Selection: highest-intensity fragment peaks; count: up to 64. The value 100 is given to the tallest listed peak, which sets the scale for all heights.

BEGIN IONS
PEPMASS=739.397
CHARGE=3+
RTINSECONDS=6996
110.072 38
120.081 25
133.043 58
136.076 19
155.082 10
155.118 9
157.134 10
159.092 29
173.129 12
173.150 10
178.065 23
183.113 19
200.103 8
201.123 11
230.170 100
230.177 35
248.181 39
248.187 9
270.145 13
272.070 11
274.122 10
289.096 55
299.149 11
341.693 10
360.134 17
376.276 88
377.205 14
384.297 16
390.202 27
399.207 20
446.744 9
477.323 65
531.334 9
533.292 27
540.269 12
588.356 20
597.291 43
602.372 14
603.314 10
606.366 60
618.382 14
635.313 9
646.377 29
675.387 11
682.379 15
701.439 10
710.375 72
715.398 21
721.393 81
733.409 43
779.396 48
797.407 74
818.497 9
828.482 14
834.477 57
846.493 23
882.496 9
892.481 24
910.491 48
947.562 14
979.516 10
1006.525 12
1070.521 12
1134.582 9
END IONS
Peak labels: y1 376.276; y2 477.323; y3 606.366; y4 721.393; y5 834.477; y6 947.562; b1 377.205; b2 540.269; b3 597.291; b4 710.375; b5 797.407; b6 910.491; b7 1070.521; y3-H2O 588.356; b3-CH4SO 533.292; b4-CH4SO 646.377; b5-CH4SO 733.409; b5-H2O 779.396; b6-CH4SO 846.493; b6-H2O 892.481; b7-CH4SO 1006.525; b8-CH4SO 1134.582; a4 682.379; a6 882.496; IS-CO internal 173.129; IS-H2O internal 183.113; QA internal 200.103; IS internal 201.123; LC(cam) internal 274.122; C(cam)Q internal 289.096; C(cam)QA internal 360.134; imm C(cam) 133.043; imm Y 136.076; tag ion 230.170
Top hit: (tmt)-M(ox)YGISLC(cam)QAILDETK(tmt)
ID confidence: very strong, 99%
Elemental formula: C91[13C]8H164N20[15N]2O30S2; Monoisotopic mass: 2215.1634 Da; Explained intensity: 71%; Protein: Annexin A1 (ANXA1, P04083); Stretches of unproven order: Q8-A9

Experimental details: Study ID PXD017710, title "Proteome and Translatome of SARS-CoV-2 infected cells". Species of origin: Homo sapiens. Proteolytic enzyme: trypsin. Spectra were recorded on Q Exactive HF using HCD fragmentation.